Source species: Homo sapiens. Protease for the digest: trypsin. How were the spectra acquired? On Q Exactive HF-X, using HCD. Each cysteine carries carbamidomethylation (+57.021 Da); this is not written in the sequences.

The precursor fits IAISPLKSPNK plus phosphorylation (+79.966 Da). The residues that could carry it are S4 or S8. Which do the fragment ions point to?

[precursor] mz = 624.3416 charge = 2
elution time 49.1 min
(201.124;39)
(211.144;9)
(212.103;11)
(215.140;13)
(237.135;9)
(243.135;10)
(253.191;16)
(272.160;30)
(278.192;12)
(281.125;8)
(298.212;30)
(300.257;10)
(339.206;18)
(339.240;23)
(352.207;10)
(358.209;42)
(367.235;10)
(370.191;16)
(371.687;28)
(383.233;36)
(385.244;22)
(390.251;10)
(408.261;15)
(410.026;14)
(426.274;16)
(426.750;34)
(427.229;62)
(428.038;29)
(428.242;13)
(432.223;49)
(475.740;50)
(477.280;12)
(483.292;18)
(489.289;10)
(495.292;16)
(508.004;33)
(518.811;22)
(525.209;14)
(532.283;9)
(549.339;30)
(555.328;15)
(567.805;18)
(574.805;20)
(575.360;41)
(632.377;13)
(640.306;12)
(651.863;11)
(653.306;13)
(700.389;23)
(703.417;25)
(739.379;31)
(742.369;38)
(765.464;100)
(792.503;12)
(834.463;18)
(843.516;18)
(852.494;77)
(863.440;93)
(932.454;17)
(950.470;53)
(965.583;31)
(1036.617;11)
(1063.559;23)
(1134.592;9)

When tested against b4 at 385.244, y7²⁺ at 432.223 and y7 at 863.440, the placement at S8 holds and the placement at S4 does not. S8 is the modified position, so the peptide reads IAISPLKS(ph)PNK.

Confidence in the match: very strong
Explained peaks: {"int(IS)": 201.124, "int(PL)": 211.144, "int(PN)": 212.103, "int(AIS)": 272.160, "b3": 298.212, "int(PLK)": 339.240, "y3": 358.209, "b4-H2O": 367.235, "y7-H3PO4²⁺": 383.233, "b4": 385.244, "int(SPLK)": 426.274, "y8-H3PO4²⁺": 426.750, "y4-H3PO4": 427.229, "y7²⁺": 432.223, "y8²⁺": 475.740, "y9-H3PO4²⁺": 483.292, "y10-H3PO4²⁺": 518.811, "y4": 525.209, "y9²⁺": 532.283, "y5-H3PO4": 555.328, "y10²⁺": 567.805, "precursor-H3PO4²⁺": 575.360, "y5": 653.306, "y7-H3PO4": 765.464, "b8-H3PO4": 792.503, "y8-H3PO4": 852.494, "y7": 863.440, "y8-H2O": 932.454, "y8": 950.470, "y9-H3PO4": 965.583, "y10-H3PO4": 1036.617, "y9": 1063.559, "y10": 1134.592}